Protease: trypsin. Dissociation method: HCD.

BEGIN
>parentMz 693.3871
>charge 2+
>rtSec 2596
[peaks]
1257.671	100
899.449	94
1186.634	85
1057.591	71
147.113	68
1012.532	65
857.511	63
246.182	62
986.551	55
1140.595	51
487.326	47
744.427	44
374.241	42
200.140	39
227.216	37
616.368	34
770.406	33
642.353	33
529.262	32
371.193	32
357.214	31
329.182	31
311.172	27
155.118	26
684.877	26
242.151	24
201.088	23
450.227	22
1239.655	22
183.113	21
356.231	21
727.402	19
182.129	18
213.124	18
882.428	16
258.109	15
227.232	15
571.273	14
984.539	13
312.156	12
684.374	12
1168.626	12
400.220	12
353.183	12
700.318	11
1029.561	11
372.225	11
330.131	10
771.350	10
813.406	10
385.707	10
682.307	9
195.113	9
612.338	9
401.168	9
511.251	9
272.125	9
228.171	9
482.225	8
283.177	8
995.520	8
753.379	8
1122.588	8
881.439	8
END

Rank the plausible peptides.
KAEAQ[Deamidated]LQELQVK
Posterior probability: 99%

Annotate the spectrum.
y(1) (147.113), b(2)-H2O (182.129), b(2)-NH3 (183.113), b(2) (200.140), internal AE (201.088), y(2)-H2O (228.171), internal LQ (242.151), y(2) (246.182), internal QE (258.109), internal AEA (272.125), b(3)-H2O (311.172), b(3)-NH3 (312.156), b(3) (329.182), internal EAQ[Deamidated] (330.131), y(3)-H2O (356.231), y(3)-NH3 (357.214), internal Q[Deamidated]LQ (371.193), a(4) (372.225), y(3) (374.241), b(7)++ (385.707), b(4) (400.220), internal AEAQ[Deamidated] (401.168), b(8)++ (450.227), y(4) (487.326), b(5)-H2O (511.251), b(5) (529.262), y(5) (616.368), b(6) (642.353), p-NH3++ (684.877), y(6)-NH3 (727.402), y(6) (744.427), b(7)-NH3 (753.379), b(7) (770.406), y(7) (857.511), b(8)-H2O (881.439), b(8)-NH3 (882.428), b(8) (899.449), a(9) (984.539), y(8) (986.551), b(9) (1012.532), y(9) (1057.591), b(10)-H2O (1122.588), b(10) (1140.595), y(10)-H2O (1168.626), y(10) (1186.634), b(11) (1239.655), y(11) (1257.671)

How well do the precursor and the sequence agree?
That is an error of +2.5 ppm, since the calculated m/z is 693.3854.

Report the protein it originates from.
Myosin-9 isoform X1 (myh9b, A0AC58J082), residues 1252 to 1263.